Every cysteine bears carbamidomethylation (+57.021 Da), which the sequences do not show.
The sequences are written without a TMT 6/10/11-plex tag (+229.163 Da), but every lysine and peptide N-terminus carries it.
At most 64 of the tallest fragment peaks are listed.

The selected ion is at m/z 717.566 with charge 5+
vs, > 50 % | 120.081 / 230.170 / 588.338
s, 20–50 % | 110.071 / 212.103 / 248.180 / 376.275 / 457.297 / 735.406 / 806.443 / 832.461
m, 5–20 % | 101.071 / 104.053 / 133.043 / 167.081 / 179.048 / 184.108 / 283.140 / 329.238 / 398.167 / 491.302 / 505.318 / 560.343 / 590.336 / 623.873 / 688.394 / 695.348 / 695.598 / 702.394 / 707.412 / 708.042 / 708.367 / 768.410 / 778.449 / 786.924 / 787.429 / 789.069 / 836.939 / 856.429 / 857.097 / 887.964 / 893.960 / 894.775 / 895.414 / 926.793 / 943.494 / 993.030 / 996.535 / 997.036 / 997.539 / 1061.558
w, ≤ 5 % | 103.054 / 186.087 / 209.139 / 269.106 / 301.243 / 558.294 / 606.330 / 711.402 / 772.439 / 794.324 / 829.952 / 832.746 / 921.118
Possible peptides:
* VQMFAPNADQMHVVNHCEGKPTEEK (very high)
Chemical formula: C146[13C]12H250N39[15N]3O46S3
Calculated mass: 3582.7990 Da
Cleavages seen: 18 of 24
Residues whose order the peaks leave open: P6-N7, D9-M11, G19-K20, P21-E23
Peak assignments: 376.275 -> y1, 505.318 -> y2, 832.461 -> y5, 623.873 -> y7²⁺, 688.394 -> y8²⁺, 768.410 -> y9²⁺, 836.939 -> y10²⁺, 558.294 -> y10³⁺, 893.960 -> y11²⁺, 943.494 -> y12²⁺, 993.030 -> y13²⁺, 1061.558 -> y14²⁺, 708.042 -> y14³⁺, 832.746 -> y17³⁺, 856.429 -> y18³⁺, 926.793 -> y20³⁺, 329.238 -> b1, 457.297 -> b2, 588.338 -> b3, 735.406 -> b4, 806.443 -> b5, 301.243 -> a1, 560.343 -> a3, 707.412 -> a4, 778.449 -> a5, 184.108 -> internal PN-CO, 186.087 -> internal NA, 212.103 -> internal PN, 269.106 -> internal MH, 283.140 -> internal APN, 398.167 -> internal PNAD, 101.071 -> Imm-Q, 104.053 -> Imm-M, 110.071 -> Imm-H, 120.081 -> Imm-F, 133.043 -> Imm-C(cam), 230.170 -> cleaved tag

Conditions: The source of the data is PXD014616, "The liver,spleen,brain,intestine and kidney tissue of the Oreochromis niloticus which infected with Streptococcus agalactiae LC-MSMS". Organism of origin: Oreochromis niloticus niloticus. The sample: fraction: 10. Proteins were digested with trypsin. For these measurements the instrument was Q Exactive and fragmentation was done by HCD.